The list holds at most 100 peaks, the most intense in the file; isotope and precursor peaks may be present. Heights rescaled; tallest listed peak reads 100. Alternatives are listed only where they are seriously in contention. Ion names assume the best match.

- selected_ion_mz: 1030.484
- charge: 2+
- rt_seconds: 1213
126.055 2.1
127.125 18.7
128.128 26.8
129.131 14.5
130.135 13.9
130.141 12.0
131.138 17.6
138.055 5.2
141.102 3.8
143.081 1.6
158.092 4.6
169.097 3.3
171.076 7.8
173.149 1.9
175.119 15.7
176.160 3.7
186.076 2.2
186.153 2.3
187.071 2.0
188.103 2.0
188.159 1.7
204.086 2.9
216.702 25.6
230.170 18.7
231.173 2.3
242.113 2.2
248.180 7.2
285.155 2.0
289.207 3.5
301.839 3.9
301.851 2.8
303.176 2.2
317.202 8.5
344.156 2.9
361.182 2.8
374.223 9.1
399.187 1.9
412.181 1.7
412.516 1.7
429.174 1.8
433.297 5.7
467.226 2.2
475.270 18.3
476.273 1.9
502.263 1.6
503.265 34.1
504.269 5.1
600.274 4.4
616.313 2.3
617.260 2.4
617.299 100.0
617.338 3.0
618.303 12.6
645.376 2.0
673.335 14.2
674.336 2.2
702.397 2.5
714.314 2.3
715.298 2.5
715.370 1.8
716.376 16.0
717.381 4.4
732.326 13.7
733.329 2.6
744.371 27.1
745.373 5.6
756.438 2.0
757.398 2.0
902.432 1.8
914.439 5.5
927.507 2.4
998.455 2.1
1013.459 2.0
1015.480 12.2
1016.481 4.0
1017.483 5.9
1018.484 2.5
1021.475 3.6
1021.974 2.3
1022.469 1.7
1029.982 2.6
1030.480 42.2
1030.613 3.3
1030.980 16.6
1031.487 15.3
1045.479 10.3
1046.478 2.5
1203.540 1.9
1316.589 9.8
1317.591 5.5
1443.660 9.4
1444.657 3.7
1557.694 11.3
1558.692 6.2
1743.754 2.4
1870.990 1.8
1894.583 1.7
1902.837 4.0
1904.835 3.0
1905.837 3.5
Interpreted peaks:
| m/z | ion |
|---|---|
| 175.119 | y1+ +R |
| 361.182 | y3+ +GE |
| 617.299 | y6+ +GAQ |
| 732.326 | y7+ +D |
| 902.432 | y9+ +GL |
| 1015.480 | y10+ +P[Oxidation] |
| 1203.540 | y12+ +GM |
| 1316.589 | y13+ +P[Oxidation] |
| 1557.694 | y16+ +P[Oxidation]GA |
| 1743.754 | y18+ +GE |
| 317.202 | b1+ +[TMT6plex]-S |
| 374.223 | b2+ +G |
| 503.265 | b3+ +E |
| 616.313 | b4+ +P[Oxidation] |
| 673.335 | b5+ +G |
| 744.371 | b6+ +A |
| 914.439 | b8+ +P[Oxidation]G |
| 1045.479 | b9+ +M |
| 1443.660 | b13+ |
| 158.092 | y1-NH3+ |
| 344.156 | y3-NH3+ |
| 600.274 | y6-NH3+ |
| 714.314 | y7-H2O+ |
| 715.298 | y7-NH3+ |
| 998.455 | y10-NH3+ |
| 289.207 | a1+ |
| 475.270 | a3+ |
| 716.376 | a6+ |
| 1017.483 | a9+ |
| 1021.475 | prec-H2O++ |
| 1030.480 | prec++ |
| 143.081 | int P[Oxidation]G-CO |
| 171.076 | int P[Oxidation]G |
| 187.071 | int GE |
| 242.113 | int P[Oxidation]GA |
| 399.187 | int P[Oxidation]GLD |
| 412.181 | int P[Oxidation]GAP[Oxidation]G |
| 230.170 | intact tag |
| 127.125 | reporter ion |
| 128.128 | reporter ion |
| 129.131 | reporter ion |
| 130.135 | reporter ion |
| 130.141 | reporter ion |
| 131.138 | reporter ion |
| 231.173 | intact tag iso1 |
| 476.273 | a3+ iso1 |
| 504.269 | b3+ iso1 |
| 618.303 | y6+ iso1 |
| 674.336 | b5+ iso1 |
| 717.381 | a6+ iso1 |
| 733.329 | y7+ iso1 |
| 745.373 | b6+ iso1 |
| 1016.481 | y10+ iso1 |
| 1018.484 | a9+ iso1 |
| 1021.974 | prec-H2O++ iso1 |
| 1022.469 | prec-H2O++ iso2 |
| 1030.980 | prec++ iso1 |
| 1031.487 | prec++ iso2 |
| 1046.478 | b9+ iso1 |
| 1317.591 | y13+ iso1 |
| 1444.657 | b13+ iso1 |
| 1558.692 | y16+ iso1 |
Plausible peptides:
* [TMT6plex]-SGEP[Oxidation]GAP[Oxidation]GMP[Oxidation]GLDGAQGER (0.90)
PTMs: a TMT 6/10/11-plex tag on the N-terminus, oxidation on P4, oxidation on P7 and oxidation on P10
Theoretical neutral mass: 2058.9479 Da
Bond coverage: 14 of 18
Protein: Type I collagen (A0A3G1ZIU1)

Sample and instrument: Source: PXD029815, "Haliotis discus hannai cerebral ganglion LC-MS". Sample origin: Haliotis discus hannai. Conditions of this sample: run type: fraction series; material: cerebral ganglion; time of day: 00:00 (group D) and 12:00 (group L) mixed in TMT set. The enzyme used for digestion was trypsin. For these measurements the instrument was LTQ FT and fragmentation was done by HCD.